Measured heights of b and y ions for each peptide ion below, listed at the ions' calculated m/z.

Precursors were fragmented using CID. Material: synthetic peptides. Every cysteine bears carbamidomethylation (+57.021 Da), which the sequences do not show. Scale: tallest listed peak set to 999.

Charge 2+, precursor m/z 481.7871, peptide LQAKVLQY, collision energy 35
182.081	250	y1
242.150	470	b2
310.140	110	y2
313.187	100	b3
391.250	559	b7^2
423.224	40	y3
425.245	80	y7^2
441.282	40	b4
522.292	40	y4
540.350	120	b5
650.387	130	y5
653.434	230	b6
721.424	999	y6
781.493	529	b7
849.483	30	y7

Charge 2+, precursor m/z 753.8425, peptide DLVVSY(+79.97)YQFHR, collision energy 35
229.118	100	b2
312.178	70	y2
328.187	250	b3
375.688	10	y5^2
427.255	70	b4
459.246	170	y3
497.203	40	y6^2
514.287	30	b5
540.719	180	y7^2
587.305	120	y4
590.253	809	y8^2
639.787	519	y9^2
666.787	10	b10^2
696.329	120	y10^2
750.368	10	y5
920.380	40	b7
993.398	280	y6
1048.439	30	b8
1080.430	999	y7
1179.498	509	y8
1195.507	30	b9
1278.567	40	y9
1332.566	100	b10

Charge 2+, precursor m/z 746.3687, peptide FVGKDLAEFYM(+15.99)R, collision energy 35
247.144	30	b2
304.166	20	b3
322.154	30	y2
366.208	160	b7^2
432.261	60	b4
485.218	160	y3
530.742	20	y8^2
547.287	180	b5
585.795	20	b10^2
594.790	150	y9^2
623.300	999	y10^2
632.286	799	y4
660.372	260	b6
672.834	160	y11^2
731.409	180	b7
761.329	340	y5
832.366	500	y6
860.451	200	b8
945.450	380	y7
1007.520	100	b9
1060.477	709	y8
1170.583	40	b10
1188.572	30	y9
1245.593	210	y10
1317.618	50	b11

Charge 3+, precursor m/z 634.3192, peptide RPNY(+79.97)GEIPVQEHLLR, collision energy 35
201.147	30	y3^2
254.161	60	b2
269.677	30	y4^2
288.203	60	y2
334.198	20	y5^2
368.204	30	b3
398.227	50	y6^2
399.153	30	b6^2
401.287	50	y3
447.761	50	y7^2
496.288	999	y8^2
504.221	80	b8^2
538.346	100	y4
552.830	220	y9^2
553.755	150	b9^2
611.234	260	b4
617.351	569	y10^2
667.389	140	y5
668.255	50	b5
682.306	40	b11^2
750.835	40	b12^2
767.377	30	y12^2
795.447	200	y6
797.298	110	b6
807.377	60	b13^2
824.398	80	y13^2
863.919	190	b14^2
872.925	40	y14^2
894.516	130	y7
910.382	300	b7
991.568	300	y8
1007.435	40	b8
1104.652	20	y9

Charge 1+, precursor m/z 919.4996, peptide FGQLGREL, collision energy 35
333.156	350	b3
417.246	60	y3
446.240	110	b4
474.267	80	y4
503.261	80	b5
587.351	140	y5
659.362	999	b6
715.410	100	y6
772.431	130	y7
788.405	719	b7

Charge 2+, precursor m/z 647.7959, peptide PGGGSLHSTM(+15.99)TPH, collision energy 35
212.103	30	b3
253.130	390	y2
269.124	110	b4
303.653	20	b7^2
345.150	10	y6^2
354.177	110	y3
356.156	70	b5
413.679	10	y7^2
469.241	120	b6
470.221	50	y8^2
471.211	30	b10^2
501.213	60	y4
513.737	40	y9^2
521.735	40	b11^2
542.248	60	y10^2
570.759	340	y11^2
599.269	200	y12^2
602.260	260	y5
606.299	999	b7
689.292	549	y6
693.331	140	b8
794.379	110	b9
826.351	529	y7
939.435	100	y8
941.415	210	b10
1026.467	110	y9
1042.462	509	b11
1139.515	90	b12
1140.510	110	y11

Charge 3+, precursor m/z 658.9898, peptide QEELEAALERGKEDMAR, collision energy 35
246.156	20	y2
258.108	40	b2
375.184	20	y6^2
377.197	290	y3
387.151	30	b3
403.695	20	y7^2
481.745	360	y8^2
492.223	110	y4
500.235	30	b4
546.267	160	y9^2
585.293	30	b10^2
602.809	330	y10^2
613.804	100	b11^2
621.266	150	y5
629.278	50	b5
638.327	539	y11^2
673.846	789	y12^2
677.852	20	b12^2
700.315	10	b6
738.367	999	y13^2
742.373	10	b13^2
749.361	10	y6
771.352	80	b7
794.909	420	y14^2
799.886	60	b14^2
806.383	50	y7
859.431	719	y15^2
865.407	100	b15^2
884.436	10	b8
900.925	40	b16^2
923.952	110	y16^2
1013.479	20	b9
1169.580	10	b10

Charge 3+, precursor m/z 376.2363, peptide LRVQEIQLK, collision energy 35
147.113	50	y1
185.134	30	b3^2
194.631	20	y3^2
249.163	220	b4^2
251.173	110	y4^2
260.197	120	y2
270.192	300	b2
313.685	430	b5^2
369.261	80	b3
370.227	999	b6^2
388.255	460	y3
429.258	370	y7^2
434.256	60	b7^2
490.798	80	b8^2
497.319	160	b4
501.340	549	y4
507.309	150	y8^2
626.362	270	b5
630.382	440	y5
739.446	10	b6
867.505	10	b7

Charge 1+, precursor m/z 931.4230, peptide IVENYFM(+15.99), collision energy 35
313.122	240	y2
342.202	30	b3
456.245	110	b4
476.185	300	y3
590.228	400	y4
619.309	999	b5
719.271	420	y5
766.377	719	b6
818.339	40	y6

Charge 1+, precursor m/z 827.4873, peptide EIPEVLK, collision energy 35
260.197	20	y2
340.187	10	b3
359.265	90	y3
469.229	30	b4
488.308	10	y4
568.298	240	b5
585.361	999	y5
681.382	150	b6
698.445	150	y6

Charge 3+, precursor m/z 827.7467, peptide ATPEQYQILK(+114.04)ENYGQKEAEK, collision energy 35
765.383	800	b12^2
896.465	200	y14^2
977.997	400	y15^2
1042.026	600	y16^2
1106.548	400	y17^2
1155.074	999	y18^2

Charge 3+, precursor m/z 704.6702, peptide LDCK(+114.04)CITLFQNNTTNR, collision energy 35
229.118	50	b2
246.132	20	y4^2
289.162	110	y2
360.175	30	y6^2
389.149	120	b3
390.210	350	y3
396.162	20	b5^2
424.204	170	y7^2
452.704	70	b6^2
491.257	430	y4
497.739	450	y8^2
503.228	260	b7^2
554.281	360	y9^2
559.770	370	b8^2
604.805	220	y10^2
605.300	719	y5
631.287	200	b4
633.305	320	b9^2
661.347	220	y11^2
697.334	30	b10^2
719.343	999	y6
741.362	150	y12^2
754.355	340	b11^2
791.317	160	b5
811.377	240	b12^2
847.402	819	y7
862.431	330	y13^2
904.402	430	b6
912.424	70	b14^2
942.446	300	y14^2
969.446	80	b15^2
994.470	589	y8
999.960	90	y15^2
1005.449	330	b7
1107.554	100	y9
1118.533	340	b8
1208.602	50	y10
1265.602	130	b9
1393.660	20	b10